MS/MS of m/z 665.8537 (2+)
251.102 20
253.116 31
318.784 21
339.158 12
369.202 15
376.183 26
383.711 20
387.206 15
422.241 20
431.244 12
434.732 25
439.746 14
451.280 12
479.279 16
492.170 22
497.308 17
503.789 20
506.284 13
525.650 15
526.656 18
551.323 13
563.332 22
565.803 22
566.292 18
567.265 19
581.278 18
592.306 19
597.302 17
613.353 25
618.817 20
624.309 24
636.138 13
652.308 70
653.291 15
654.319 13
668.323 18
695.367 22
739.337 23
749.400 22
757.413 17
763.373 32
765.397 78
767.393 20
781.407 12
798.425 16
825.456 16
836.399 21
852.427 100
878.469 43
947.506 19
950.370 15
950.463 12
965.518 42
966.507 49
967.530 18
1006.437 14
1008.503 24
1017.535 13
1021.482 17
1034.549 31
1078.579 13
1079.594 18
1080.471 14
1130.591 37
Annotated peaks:
  253.12 y2
  479.28 y4
  1130.59 y10
  565.80 y10 2+
  781.41 b7
  852.43 b8
  965.52 b9
  1078.58 b10
  798.43 y7-NH3
  763.37 b7-H2O
  947.51 b9-H2O
  581.28 internal PAFHQ
What it could be: {"LSPAFHQALLSF": "medium, 65%"}
Neutral mass: 1329.693 Da

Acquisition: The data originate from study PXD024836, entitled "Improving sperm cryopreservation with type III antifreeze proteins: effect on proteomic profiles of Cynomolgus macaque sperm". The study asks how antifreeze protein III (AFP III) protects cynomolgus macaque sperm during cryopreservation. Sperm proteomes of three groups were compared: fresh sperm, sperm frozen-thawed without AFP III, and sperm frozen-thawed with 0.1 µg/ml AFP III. Sample details: organism: Macaca fascicularis; material: sperm. Cleavage enzyme: trypsin. Tandem mass spectra were obtained on timsTOF Pro.